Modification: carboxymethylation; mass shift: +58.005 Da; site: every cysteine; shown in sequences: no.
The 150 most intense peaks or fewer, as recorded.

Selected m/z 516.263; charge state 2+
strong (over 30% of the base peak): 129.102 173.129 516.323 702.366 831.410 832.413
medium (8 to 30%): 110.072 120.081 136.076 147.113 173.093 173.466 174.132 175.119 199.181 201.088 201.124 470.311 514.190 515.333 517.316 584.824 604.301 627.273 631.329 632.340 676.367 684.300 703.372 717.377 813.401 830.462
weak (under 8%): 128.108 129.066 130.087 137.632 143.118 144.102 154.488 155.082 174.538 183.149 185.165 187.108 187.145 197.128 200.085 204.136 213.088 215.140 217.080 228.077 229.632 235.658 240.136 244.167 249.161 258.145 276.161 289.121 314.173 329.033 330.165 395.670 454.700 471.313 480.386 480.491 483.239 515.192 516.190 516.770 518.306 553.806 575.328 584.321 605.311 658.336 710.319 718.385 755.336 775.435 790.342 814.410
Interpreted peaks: 175.119 [y1+ +R], 470.311 [y4+ +PVV], 235.658 [y4++], 631.329 [y5+ +C], 702.366 [y6+ +A], 831.410 [y7+ +E], 201.124 [b2+ +TV], 330.165 [b3+ +E], 813.401 [y7-H2O+], 173.129 [a2+], 174.132 [a2+ M+1], 471.313 [y4+ M+1], 703.372 [y6+ M+1], 814.410 [y7-H2O+ M+1], 832.413 [y7+ M+1]
Best match: TVEACPVVR
Chance of being right: 98%
Alternatives: none close
Formula: C43H74N12O15S; Calculated mass: 1030.5117 Da; Explained intensity: 36%; Cleavages seen: 5 of 8; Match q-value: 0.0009; Source protein: Cation-independent mannose-6-phosphate receptor (IGF2R, P11717); Taxon: Homo sapiens

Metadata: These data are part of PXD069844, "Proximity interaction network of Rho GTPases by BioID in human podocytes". Organism(s): Homo sapiens. The sample: material: immortalized podocytes, streptavidin pulldown; treatment: BioID bait Cdc42; genotype: wild type. The protein sample was treated with trypsin for digestion. Measured on Orbitrap Fusion.